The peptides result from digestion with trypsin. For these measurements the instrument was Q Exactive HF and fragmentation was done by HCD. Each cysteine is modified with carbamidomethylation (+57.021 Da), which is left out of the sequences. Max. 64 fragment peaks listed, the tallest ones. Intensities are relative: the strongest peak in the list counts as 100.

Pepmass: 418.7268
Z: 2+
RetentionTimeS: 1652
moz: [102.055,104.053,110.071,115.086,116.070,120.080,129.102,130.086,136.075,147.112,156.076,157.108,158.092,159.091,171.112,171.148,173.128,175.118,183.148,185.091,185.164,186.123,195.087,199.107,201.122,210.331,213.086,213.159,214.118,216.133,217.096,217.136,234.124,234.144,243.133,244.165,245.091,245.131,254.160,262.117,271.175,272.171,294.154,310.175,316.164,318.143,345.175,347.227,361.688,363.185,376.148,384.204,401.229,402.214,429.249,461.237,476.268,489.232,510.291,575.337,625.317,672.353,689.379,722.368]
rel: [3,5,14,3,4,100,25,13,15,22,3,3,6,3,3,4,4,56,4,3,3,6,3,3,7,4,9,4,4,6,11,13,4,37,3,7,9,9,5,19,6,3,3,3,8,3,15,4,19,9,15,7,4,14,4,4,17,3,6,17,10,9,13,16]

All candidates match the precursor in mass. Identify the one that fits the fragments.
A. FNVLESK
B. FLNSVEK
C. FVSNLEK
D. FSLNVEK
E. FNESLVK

A
Number of matched b and y ions: 7 for A, 2 for B, 2 for C, 2 for D and 4 for E.

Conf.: 99%
Annotated peaks: y1 = 147.112; y2 = 234.144; y3 = 363.185; y4 = 476.268; y5 = 575.337; y6 = 689.379; b2 = 262.117; y1-H2O = 129.102; y1-NH3 = 130.086; y2-H2O = 216.133; y3-H2O = 345.175; y6-NH3 = 672.353; b2-NH3 = 245.091; a2 = 234.124; internal VL-CO = 185.164; internal NV-CO = 186.123; internal VL = 213.159; internal NV = 214.118; internal LE = 243.133; imm. E = 102.055; imm. F = 120.080